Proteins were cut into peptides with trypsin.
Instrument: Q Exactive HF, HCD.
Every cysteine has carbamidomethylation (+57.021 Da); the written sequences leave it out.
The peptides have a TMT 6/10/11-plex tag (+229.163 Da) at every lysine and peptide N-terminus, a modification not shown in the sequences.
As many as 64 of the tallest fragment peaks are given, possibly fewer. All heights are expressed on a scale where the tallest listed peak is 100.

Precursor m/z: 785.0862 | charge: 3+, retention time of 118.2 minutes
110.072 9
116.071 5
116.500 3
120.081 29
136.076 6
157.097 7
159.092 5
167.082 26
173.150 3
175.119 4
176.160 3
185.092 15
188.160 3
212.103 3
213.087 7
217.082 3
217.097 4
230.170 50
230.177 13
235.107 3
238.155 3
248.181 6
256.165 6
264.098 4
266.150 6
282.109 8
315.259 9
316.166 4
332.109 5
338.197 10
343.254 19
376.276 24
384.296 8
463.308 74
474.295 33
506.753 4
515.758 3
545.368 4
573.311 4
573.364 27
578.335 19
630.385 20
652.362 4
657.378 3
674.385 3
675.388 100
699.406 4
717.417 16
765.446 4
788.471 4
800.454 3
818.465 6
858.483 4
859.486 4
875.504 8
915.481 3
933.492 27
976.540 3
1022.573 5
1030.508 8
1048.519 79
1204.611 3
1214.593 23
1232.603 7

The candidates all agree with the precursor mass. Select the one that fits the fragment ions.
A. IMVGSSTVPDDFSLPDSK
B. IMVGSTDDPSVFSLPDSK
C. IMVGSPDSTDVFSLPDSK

Answer: B (IMVGSTDDPSVFSLPDSK).

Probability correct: 99%
What each peak is: y4+ at 675.388 | b8+ at 1048.519 | y2+ at 463.308 | cleaved tag at 230.170 | b2+ at 474.295 | imm(F) at 120.081 | b7+ at 933.492 | b3+ at 573.364 | internal PS-H2O at 167.082 | y1+ at 376.276 | b10-H2O+ at 1214.593 | b4+ at 630.385 | b1+ at 343.254 | y3+ at 578.335 | b5+ at 717.417 | internal PS at 185.092 | y4++ at 338.197 | a1+ at 315.259 | y6+ at 875.504 | b8-H2O+ at 1030.508 | internal VG at 157.097 | internal DP at 213.087 | b10+ at 1232.603 | b6+ at 818.465 | y7+ at 1022.573 | internal TDD at 332.109 | b5-H2O+ at 699.406 | y5+ at 788.471 | internal FS-H2O at 217.097 | y6-NH3+ at 858.483 | a3+ at 545.368 | internal TD at 217.082 | internal FS at 235.107 | y4-H2O+ at 657.378 | b6-H2O+ at 800.454 | b7-H2O+ at 915.481 | a10+ at 1204.611